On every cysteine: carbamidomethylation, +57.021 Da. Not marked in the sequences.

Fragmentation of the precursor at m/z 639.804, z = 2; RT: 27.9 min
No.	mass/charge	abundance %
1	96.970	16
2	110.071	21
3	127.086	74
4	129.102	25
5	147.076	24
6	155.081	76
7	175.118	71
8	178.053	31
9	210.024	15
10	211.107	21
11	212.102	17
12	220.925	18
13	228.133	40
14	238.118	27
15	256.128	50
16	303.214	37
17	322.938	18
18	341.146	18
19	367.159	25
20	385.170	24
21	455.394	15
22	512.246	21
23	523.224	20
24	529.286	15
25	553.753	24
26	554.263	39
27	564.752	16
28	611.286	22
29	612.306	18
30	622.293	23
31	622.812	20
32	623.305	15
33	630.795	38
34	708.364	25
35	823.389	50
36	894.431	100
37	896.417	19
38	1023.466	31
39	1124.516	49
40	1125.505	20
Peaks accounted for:
m/z 175.118: y1 +R
m/z 303.214: y2 +K
m/z 708.364: y5 +ELM(+31.99)
m/z 823.389: y6 +D
m/z 894.431: y7 +A
m/z 1023.466: y8 +E
m/z 512.246: y8(2+)
m/z 1124.516: y9 +T
m/z 611.286: y10(2+) +P
m/z 155.081: b2 +GP
m/z 256.128: b3 +T
m/z 385.170: b4 +E
m/z 553.753: y9-H2O(2+)
m/z 554.263: y9-NH3(2+)
m/z 238.118: b3-H2O
m/z 367.159: b4-H2O
m/z 127.086: a2
m/z 228.133: a3
m/z 630.795: parent-H2O(2+)
Sequences that fit:
* GPTEADELM(+31.99)KR (prob. 85%)
PTMs: dioxidation on M9
Formula: C51H87N15O21S
Calculated monoisotopic mass: 1277.5922 Da
Intensity explained: 67%
Bond coverage: 8 of 10
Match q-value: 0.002
From protein: Glucose-6-phosphate 1-dehydrogenase (G6PD, P11413)
Position in protein: 488-498
Taxon: Homo sapiens
Neutral mass: 1277.593 Da
Order not fixed by the main ion series: E7-M9

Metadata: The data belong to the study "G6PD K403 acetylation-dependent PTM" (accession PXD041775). The sample material stems from Homo sapiens. The sample: strain: HEK293T; material: immunoprecipitated Flag-tagged G6PD (gel band); extract: anti-Flag immunoprecipitation, in-gel tryptic digest. The enzyme used for digestion was trypsin. The fragmentation method was HCD, and the measurements were made on Q Exactive.